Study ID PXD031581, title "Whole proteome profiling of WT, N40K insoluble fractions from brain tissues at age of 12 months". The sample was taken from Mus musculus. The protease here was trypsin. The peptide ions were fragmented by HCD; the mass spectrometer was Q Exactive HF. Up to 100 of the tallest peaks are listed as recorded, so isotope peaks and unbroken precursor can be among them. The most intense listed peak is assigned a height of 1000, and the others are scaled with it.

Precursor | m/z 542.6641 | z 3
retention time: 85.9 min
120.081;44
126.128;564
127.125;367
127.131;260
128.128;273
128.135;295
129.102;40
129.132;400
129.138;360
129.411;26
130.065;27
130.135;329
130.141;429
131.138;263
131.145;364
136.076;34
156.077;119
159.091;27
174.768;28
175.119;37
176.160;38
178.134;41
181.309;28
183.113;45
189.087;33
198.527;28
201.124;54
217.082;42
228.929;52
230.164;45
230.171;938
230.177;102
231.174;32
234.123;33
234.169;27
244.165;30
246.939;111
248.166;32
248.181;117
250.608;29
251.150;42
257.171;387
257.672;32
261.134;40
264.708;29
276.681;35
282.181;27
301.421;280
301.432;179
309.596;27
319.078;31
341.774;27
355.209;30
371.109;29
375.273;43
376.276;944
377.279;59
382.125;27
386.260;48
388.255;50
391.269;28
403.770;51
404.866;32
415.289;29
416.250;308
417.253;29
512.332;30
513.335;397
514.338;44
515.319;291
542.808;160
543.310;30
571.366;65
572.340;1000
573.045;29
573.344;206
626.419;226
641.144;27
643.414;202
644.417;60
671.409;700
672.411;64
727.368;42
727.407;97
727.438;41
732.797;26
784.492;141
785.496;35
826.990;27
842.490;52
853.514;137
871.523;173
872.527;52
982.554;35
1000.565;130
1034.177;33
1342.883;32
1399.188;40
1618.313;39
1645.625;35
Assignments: 376.276 (y1), 513.335 (y2), 257.171 (y2 2+), 626.419 (y3), 842.490 (y5), 416.250 (b1), 515.319 (b2), 572.340 (b3), 671.409 (b4), 784.492 (b5), 871.523 (b6), 1000.565 (b7), 853.514 (b6-H2O), 982.554 (b7-H2O), 388.255 (a1), 643.414 (a4), 183.113 (internal LS-H2O), 189.087 (internal SE-CO), 201.124 (internal LS), 217.082 (internal SE), 251.150 (internal LH), 159.091 (immonium W), 230.171 (whole tag), 126.128 (reporter ion), 127.125 (reporter ion), 127.131 (reporter ion), 128.128 (reporter ion), 128.135 (reporter ion), 129.132 (reporter ion), 129.138 (reporter ion), 130.135 (reporter ion), 130.141 (reporter ion), 131.138 (reporter ion), 131.145 (reporter ion), 231.174 (whole tag M+1), 257.672 (y2 2+ M+1), 377.279 (y1 M+1), 417.253 (b1 M+1), 514.338 (y2 M+1), 573.344 (b3 M+1), 644.417 (a4 M+1), 672.411 (b4 M+1), 785.496 (b5 M+1), 872.527 (b6 M+1)
Peptide: [+229.1629]-WVGVLSELHK[+229.1629]
Match confidence: 0.99
Runners-up: none in contention
Chemical formula: C71[13C]8H126N16[15N]2O18 | Calculated mass: 1624.9707 Da | Mass error: -0.1 ppm | Explained intensity: 79% | Bond coverage: 9 of 9 | Species: Mus musculus | Neutral mass: 1624.970 Da | Residues whose order the peaks leave open: none